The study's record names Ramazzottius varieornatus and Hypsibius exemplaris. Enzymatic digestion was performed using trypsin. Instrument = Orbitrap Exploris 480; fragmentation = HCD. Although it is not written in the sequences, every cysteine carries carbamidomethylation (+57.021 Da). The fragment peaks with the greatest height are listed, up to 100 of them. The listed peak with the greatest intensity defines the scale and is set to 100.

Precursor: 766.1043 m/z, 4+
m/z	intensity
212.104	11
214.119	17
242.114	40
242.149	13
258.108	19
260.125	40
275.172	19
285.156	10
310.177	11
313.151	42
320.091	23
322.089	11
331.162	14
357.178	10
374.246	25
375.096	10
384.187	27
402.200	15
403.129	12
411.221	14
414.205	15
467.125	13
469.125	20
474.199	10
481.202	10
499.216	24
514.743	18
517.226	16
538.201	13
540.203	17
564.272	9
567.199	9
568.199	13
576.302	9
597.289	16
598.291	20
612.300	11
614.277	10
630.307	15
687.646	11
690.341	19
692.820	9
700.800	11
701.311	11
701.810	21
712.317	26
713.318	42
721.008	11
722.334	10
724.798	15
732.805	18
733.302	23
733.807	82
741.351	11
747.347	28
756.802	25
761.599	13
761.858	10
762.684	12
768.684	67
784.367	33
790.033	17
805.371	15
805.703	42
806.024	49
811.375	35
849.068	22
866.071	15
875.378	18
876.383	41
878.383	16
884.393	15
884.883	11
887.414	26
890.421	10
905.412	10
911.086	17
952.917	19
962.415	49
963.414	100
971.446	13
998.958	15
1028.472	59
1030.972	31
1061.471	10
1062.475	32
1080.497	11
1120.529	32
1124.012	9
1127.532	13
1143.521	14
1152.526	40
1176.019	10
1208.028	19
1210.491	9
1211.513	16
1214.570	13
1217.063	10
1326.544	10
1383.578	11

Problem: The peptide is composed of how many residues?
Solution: Its length is 32 residues.

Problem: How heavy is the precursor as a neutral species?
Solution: It comes to 3060.388 Da, via (m/z − 1.00728) × 4.

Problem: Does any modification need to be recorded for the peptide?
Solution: Yes. Mods: oxidation on M16 and oxidation on M17.

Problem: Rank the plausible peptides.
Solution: TGTAADLQGSVGVHTM[Oxidation]M[Oxidation]GTSVGGSHNSDVAGK, almost certain, 99%

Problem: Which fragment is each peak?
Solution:
ion	m/z
internal VGG	214.119
b3-H2O	242.114
internal LQ	242.149
internal AAD	258.108
b3	260.125
y3	275.172
b4-H2O	313.151
b4	331.162
internal DLQ	357.178
y4	374.246
b5-H2O	384.187
b5	402.200
y8²⁺	414.205
b6-H2O	499.216
y11²⁺	514.743
b6	517.226
y12²⁺	564.272
y6	576.302
b7-H2O	612.300
b7	630.307
y21³⁺	687.646
y7	690.341
b8-NH3	741.351
precursor-H2O⁴⁺	761.599
precursor-NH3⁴⁺	761.858
y24³⁺	768.684
y25³⁺	811.375
y26³⁺	849.068
y18-H2O²⁺	875.378
y18²⁺	884.393
y27³⁺	887.414
y28³⁺	911.086
y19²⁺	952.917
y10	971.446
y21-CH4SO²⁺	998.958
y11	1028.472
y21²⁺	1030.972
y22²⁺	1080.497
y24-CH4SO²⁺	1120.529
y23²⁺	1124.012
y12	1127.532
y24-H2O²⁺	1143.521
y24²⁺	1152.526
y25-NH3²⁺	1208.028
y13	1214.570

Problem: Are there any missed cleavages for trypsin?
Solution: None were missed.

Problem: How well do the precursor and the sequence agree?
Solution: m/z (calc) = 766.1042; error = +0.1 ppm.

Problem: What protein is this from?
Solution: Uncharacterized protein (RvY_00941-1, A0A1D1UPX2, Ramazzottius varieornatus), residues 212 to 243.

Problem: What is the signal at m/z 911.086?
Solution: That peak, m/z 911.086, is y28³⁺: the last 28 residues (ADLQGSVGVHTMMGTSVGGSHNSDVAGK), charge 3+.